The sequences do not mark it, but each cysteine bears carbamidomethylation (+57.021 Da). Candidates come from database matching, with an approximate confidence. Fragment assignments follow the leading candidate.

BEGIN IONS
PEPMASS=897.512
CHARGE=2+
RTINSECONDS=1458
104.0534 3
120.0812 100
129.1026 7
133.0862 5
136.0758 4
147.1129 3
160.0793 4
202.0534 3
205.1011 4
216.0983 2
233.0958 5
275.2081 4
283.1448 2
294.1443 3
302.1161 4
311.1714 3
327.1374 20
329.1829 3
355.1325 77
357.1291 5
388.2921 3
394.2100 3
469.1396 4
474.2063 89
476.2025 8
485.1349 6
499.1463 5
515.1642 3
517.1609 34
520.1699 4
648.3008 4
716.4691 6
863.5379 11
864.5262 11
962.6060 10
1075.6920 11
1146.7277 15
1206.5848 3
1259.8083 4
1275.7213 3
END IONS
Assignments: 104.0534 Imm-M, 120.0812 Imm-F, 129.1026 y(1)-H2O, 147.1129 y(1), 205.1011 a(2), 216.0983 internal GSA, 233.0958 b(2), 275.2081 y(2), 302.1161 b(3)-H2O, 311.1714 internal TNL-H2O, 329.1829 internal TNL, 388.2921 y(3), 648.3008 b(6), 716.4691 y(7), 863.5379 y(8), 962.6060 y(9), 1075.6920 y(10), 1146.7277 y(11), 1259.8083 y(12)
Match: MTSTNLALVFGSALLKK
How sure: firm, 99%
Chemical formula: C81H140N20O23S
Intensity explained: 40%
Backbone bonds with an ion: 10 of 16
Organism: Homo sapiens
Measured neutral mass: 1793.009 Da
Stretches of unproven order: M1-T2, S3-N5, G11-L14

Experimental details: Organisms in this study: Homo sapiens and Mus musculus. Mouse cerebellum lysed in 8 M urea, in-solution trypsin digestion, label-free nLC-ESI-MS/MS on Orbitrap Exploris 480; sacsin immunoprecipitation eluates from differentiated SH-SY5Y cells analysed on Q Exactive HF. The sample: strain: SH-SY5Y; material: SH-SY5Y cells differentiated into neurons; genotype: SACS knockout; treatment: anti-sacsin immunoprecipitation; extract: sacsin immunoprecipitation eluate; method: Q Exactive HF. Proteins were cut into peptides with trypsin. MS/MS fragmentation: HCD.